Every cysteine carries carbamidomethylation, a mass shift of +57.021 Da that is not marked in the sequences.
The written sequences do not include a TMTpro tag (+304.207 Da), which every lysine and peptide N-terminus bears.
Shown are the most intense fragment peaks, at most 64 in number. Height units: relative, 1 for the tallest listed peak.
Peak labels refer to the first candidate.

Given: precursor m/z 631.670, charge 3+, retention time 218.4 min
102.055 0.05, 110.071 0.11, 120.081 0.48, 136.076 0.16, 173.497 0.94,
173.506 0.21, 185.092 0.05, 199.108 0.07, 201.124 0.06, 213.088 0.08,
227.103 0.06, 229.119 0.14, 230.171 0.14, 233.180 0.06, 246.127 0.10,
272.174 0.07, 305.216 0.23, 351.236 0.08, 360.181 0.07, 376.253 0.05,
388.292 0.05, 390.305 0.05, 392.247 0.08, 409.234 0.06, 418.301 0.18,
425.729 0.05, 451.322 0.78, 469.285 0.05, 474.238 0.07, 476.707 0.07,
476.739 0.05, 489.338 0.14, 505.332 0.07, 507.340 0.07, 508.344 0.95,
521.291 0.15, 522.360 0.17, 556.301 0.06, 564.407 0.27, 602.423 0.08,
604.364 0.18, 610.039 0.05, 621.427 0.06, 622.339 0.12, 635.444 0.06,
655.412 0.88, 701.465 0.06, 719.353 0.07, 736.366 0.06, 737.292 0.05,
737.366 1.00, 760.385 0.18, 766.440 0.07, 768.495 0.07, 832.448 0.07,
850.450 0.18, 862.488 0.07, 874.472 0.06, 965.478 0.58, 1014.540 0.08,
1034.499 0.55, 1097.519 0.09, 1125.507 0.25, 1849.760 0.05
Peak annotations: 451.322 (y1), 508.344 (y2), 655.412 (y3), 768.495 (y4), 392.247 (b1), 521.291 (b2), 622.339 (b3), 737.366 (b4), 850.450 (b5), 965.478 (b6), 1125.507 (b7), 719.353 (b4-H2O), 1097.519 (a7), 201.124 (int DL-CO), 229.119 (int DL), 102.055 (immonium E), 120.081 (immonium F), 305.216 (cleaved tag)
Best candidate: SETDLDCIFGK
Probability correct: 99%
Molecular formula: C70[13C]14H135N15[15N]4O27S
Explained intensity: 53%
Bond coverage: 10 of 10
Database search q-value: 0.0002
Source protein: PIN2/TERF1-interacting telomerase inhibitor 1 (Pinx1, Q9CZX5)
Position in protein: 139-149
Taxon: Mus musculus

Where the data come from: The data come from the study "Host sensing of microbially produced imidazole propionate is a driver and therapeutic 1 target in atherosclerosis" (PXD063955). Species sampled: Mus musculus. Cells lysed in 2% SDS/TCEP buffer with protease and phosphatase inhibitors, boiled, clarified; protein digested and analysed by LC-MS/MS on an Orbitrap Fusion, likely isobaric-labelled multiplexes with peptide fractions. Enzymatic digestion was performed using trypsin. Instrument: Orbitrap Fusion, HCD.